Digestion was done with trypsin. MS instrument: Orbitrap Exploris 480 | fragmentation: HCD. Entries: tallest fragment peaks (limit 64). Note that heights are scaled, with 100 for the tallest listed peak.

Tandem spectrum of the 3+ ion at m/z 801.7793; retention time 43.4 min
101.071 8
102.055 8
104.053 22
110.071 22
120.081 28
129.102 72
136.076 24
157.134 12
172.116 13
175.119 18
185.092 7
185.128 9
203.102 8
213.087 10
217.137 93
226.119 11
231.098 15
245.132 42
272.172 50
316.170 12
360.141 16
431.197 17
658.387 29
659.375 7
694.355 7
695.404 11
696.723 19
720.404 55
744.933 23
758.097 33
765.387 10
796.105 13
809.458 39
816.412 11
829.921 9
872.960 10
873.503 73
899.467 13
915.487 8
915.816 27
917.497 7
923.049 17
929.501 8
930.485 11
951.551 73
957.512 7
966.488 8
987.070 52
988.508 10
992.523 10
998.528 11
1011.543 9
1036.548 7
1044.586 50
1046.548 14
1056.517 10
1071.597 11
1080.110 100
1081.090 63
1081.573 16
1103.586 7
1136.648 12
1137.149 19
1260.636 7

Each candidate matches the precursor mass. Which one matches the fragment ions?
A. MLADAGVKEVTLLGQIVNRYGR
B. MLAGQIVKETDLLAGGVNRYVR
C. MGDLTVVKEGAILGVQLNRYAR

Candidate A, MLADAGVKEVTLLGQIVNRYGR. Number of matched b and y ions: 14 for A, 7 for B and 2 for C.

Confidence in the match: 0.99
Marked peaks:
175.119 → y1 +R
695.404 → y12 2+
744.933 → y13 2+ +V
809.458 → y14 2+ +E
873.503 → y15 2+ +K
923.049 → y16 2+ +V
951.551 → y17 2+ +G
987.070 → y18 2+ +A
1044.586 → y19 2+ +D
696.723 → y19 3+
1080.110 → y20 2+ +A
720.404 → y20 3+
1136.648 → y21 2+ +L
758.097 → y21 3+
245.132 → b2 +ML
316.170 → b3 +A
431.197 → b4 +D
1071.597 → y20-NH3 2+
217.137 → a2
796.105 → prec-NH3 3+
157.134 → int. LA-CO
185.128 → int. LA
101.071 → imm Q
102.055 → imm E
104.053 → imm M
136.076 → imm Y
1137.149 → y21 2+ M+1